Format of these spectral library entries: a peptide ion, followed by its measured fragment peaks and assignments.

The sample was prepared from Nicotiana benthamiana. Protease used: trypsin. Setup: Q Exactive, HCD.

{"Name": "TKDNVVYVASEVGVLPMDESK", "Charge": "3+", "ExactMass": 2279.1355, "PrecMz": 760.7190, "mz": [169.133,171.112,175.119,185.164,197.128,199.143,200.139,201.123,213.159,228.134,235.143,263.138,268.165,344.128,353.656,473.170,478.211,485.284,558.289,586.332,587.328,600.317,609.253,624.329,657.358,688.296,689.380,706.306,714.385,730.873,743.451,776.400,794.905,801.381,813.455,819.389,820.410,851.383,858.402,885.923,886.438,891.454,899.971,900.474,918.461,919.482,920.472,935.488,935.989,956.467,975.478,990.526,991.515,1033.548,1059.544,1074.550,1077.559,1100.546,1188.598,1206.600,1207.572,1208.557,1290.626,1362.682], "intensity": [79,42,61,83,84,48,47,50,51,51,63,74,84,55,76,74,73,67,61,151,44,44,49,43,139,52,62,999,94,42,59,57,42,56,84,353,288,46,41,70,64,73,198,279,160,231,93,127,166,40,641,108,46,143,53,146,73,50,60,173,138,48,52,113], "annotation": ["","internal-VA","","internal-VL-CO","","internal-VV","","","internal-VL","","internal-VY-CO","internal-VY","","internal-PMD","y6++","internal-PMDE","y4+","","b5+","","","","y5+","","b6+","y6-H2O+","","y6+","","y14++","","","","y7-H2O+","","y7+","b7+","","","","","","","","y8+","b8+","","","","","y9+","b9+","","","b10-H2O+","y10+","b10+","","b11-H2O+","b11+","","","y12+","b13+"]}
Reliability: 99%

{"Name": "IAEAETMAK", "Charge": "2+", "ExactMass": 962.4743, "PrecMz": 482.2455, "mz": [156.078,157.134,158.093,159.077,159.091,166.062,170.060,171.114,173.092,173.128,175.119,183.112,185.129,185.165,201.087,204.133,215.139,218.149,234.124,234.145,251.150,269.161,278.150,296.159,302.134,305.129,322.154,333.124,349.189,350.151,351.177,358.208,365.186,390.208,395.156,398.168,413.164,433.174,437.220,439.895,450.238,479.229,486.212,499.243,500.217,501.241,579.279,580.275,595.809,630.785,650.310,651.314,659.334,666.310,667.305,749.378,761.352,762.344,763.364,779.361,780.356,835.396,848.419,850.398], "intensity": [39,999,56,42,74,56,41,40,58,67,146,44,499,47,80,43,70,89,62,72,232,110,102,88,49,142,363,47,128,156,42,45,86,71,47,59,52,42,60,47,145,43,46,42,39,98,105,157,41,89,256,363,46,145,58,101,123,192,85,450,647,45,49,611], "annotation": ["","a2+","","","","","","","internal-AE-CO","","","","b2+","","internal-AE","","","y2+","","","","","","b3-H2O+","internal-AET","","","","y3+","","","","","","","","","internal-AETM","","","y4+","","","","","","y5+","","","","y6+","","","","","","y7-H2O+","","","y7+","","","","y8+"]}
Reliability: 99%

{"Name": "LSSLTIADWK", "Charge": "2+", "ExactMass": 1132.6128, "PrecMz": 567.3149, "mz": [155.081,155.118,157.061,159.076,159.091,159.112,173.128,175.071,175.119,183.113,187.143,197.128,200.139,201.123,215.139,228.097,228.133,232.140,252.133,270.144,273.670,288.202,302.170,333.191,360.234,401.286,448.217,458.246,459.302,499.260,514.371,519.255,538.586,538.922,546.339,583.302,600.310,628.304,628.413,632.344,638.654,642.319,661.365,719.344,728.343,733.387,741.382,754.860,755.359,756.475,763.862,784.422,790.407,807.377,812.425,819.734,846.474,885.517,911.380,928.440,933.500,956.558,1020.534,1155.449], "intensity": [168,179,265,163,207,136,815,294,609,299,203,137,127,524,230,205,129,154,156,460,130,193,143,935,402,174,257,165,173,221,122,483,149,132,378,192,228,999,225,379,178,156,418,147,486,970,271,141,142,215,951,142,206,330,217,136,257,235,144,201,800,257,705,180], "annotation": ["","","","","immonium W","","a2+","","","b2-H2O+","","","","b2+","","","","","","b3-H2O+","","","internal-SLT","y2+","","","y3+","y8-H2O++","","","","y4+","","","","","","","","y5+","","","","","","y6+","","","","","","","","","","","y7+","","","","y8+","","y9+",""]}
Reliability: 99%

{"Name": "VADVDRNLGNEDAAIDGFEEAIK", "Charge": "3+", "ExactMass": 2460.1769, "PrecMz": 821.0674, "mz": [157.133,159.091,171.112,185.164,200.139,228.133,286.141,300.154,331.232,357.175,371.192,460.274,470.259,586.330,589.319,592.284,641.293,649.236,649.800,673.306,685.312,699.384,714.383,716.376,747.421,762.330,770.378,793.408,799.402,813.458,848.454,855.463,873.417,883.459,908.433,914.401,923.471,940.478,945.535,946.516,1002.547,1007.970,1008.487,1013.453,1021.517,1054.527,1057.483,1084.501,1092.551,1128.490,1146.036,1149.610,1152.526,1163.585,1181.532,1184.519,1199.518,1250.664,1270.564,1278.617,1298.585,1327.694,1369.638,1440.669], "intensity": [91,92,216,101,84,118,172,70,96,86,76,98,90,362,120,88,99,125,241,133,115,144,196,408,79,83,101,432,126,118,71,70,80,257,999,77,120,136,148,95,270,118,84,107,523,136,114,82,392,146,77,99,87,148,111,140,143,83,87,90,165,75,100,270], "annotation": ["","","b2+","","internal-NL-CO","internal-NL","b3+","internal-AID","y3+","internal-AIDG","internal-DAAI","y4+","","","y5+","b11++","b12-NH3++","","b12++","","b13++","","","","","","b7+","y7+","","","","a8+","","b8+","y8+","","","b9+","","","","","","","y9+","b10+","","","y10+","","y21++","","","y11+","","","","","","y12+","b12+","","b13+","b14+"]}
Reliability: 99%

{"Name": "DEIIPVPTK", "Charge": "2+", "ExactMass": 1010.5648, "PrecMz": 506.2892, "mz": [155.081,157.061,159.076,159.091,166.086,167.055,169.133,171.112,173.128,175.118,181.061,183.149,197.128,199.071,199.108,199.180,201.123,211.144,215.138,217.081,227.175,228.134,230.150,242.186,244.165,245.076,248.159,258.144,278.152,301.059,312.155,324.227,327.202,330.166,345.213,358.160,360.234,418.993,419.731,419.994,420.991,443.729,444.280,457.743,470.737,471.242,492.256,523.320,541.334,550.280,624.324,652.314,654.417,728.356,767.503,769.417,787.429,815.411,843.415,857.427,866.430,886.452,914.450,942.468], "intensity": [31,29,43,53,35,28,46,33,41,90,84,36,61,61,47,109,24,25,60,372,38,39,20,22,25,799,59,22,31,24,31,24,79,59,999,258,22,59,38,129,57,24,40,34,28,28,45,21,585,30,23,23,259,22,120,28,37,20,37,24,23,24,137,22], "annotation": ["","","","","","","internal-PV-CO","internal-PT-CO","","","","internal-IP-CO","internal-PV","","internal-PT","internal-II-CO","","internal-IP","","a2+","internal-II","","y2-H2O+","","","b2+","y2+","","","","","internal-IIP","y3-H2O+","a3+","y3+","b3+","","","","","","","y4+","","","b4+","","y5-H2O+","y5+","","","","y6+","","y7+","","","","","","","","",""]}
Reliability: 99%

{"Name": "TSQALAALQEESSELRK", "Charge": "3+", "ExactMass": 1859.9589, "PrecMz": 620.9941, "mz": [157.133,161.092,169.133,171.076,171.113,175.119,185.128,187.107,189.086,197.128,201.123,214.118,216.098,219.148,228.133,242.149,247.143,256.165,292.128,296.159,299.137,313.185,317.145,327.202,330.165,338.183,342.177,367.197,388.183,389.181,416.296,438.235,477.233,485.282,488.248,544.767,552.298,553.280,602.337,609.818,632.374,645.337,664.372,680.856,719.403,728.886,737.396,772.916,827.938,828.437,836.948,848.445,851.391,864.452,880.959,977.487,993.499,1087.524,1088.520,1105.548,1107.570,1218.636,1289.666,1360.704], "intensity": [66,153,176,54,55,116,103,51,120,378,60,52,63,132,62,67,64,132,102,49,86,63,48,72,999,76,79,65,86,84,54,61,78,137,75,82,79,52,405,124,65,183,88,310,183,50,163,240,52,118,70,171,97,94,56,313,151,50,81,279,61,128,85,71], "annotation": ["internal-AL-CO","a2+","","b2-H2O+","","","internal-AL","","b2+","","","","internal-SQ","","","internal-LQ","","internal-ALA","","","b3-H2O+","internal-QAL","b3+","internal-ALAA","internal-SEL","","","","b4+","","y3+","","","","","y9-NH3++","","y9++","","y10++","y5+","y11++","","y12++","y6+","y13-NH3++","y13++","y14++","y15-H2O++","y15-NH3++","y15++","y7+","","","","y8+","","","y9-NH3+","y9+","","y10+","y11+","y12+"]}
Reliability: 99%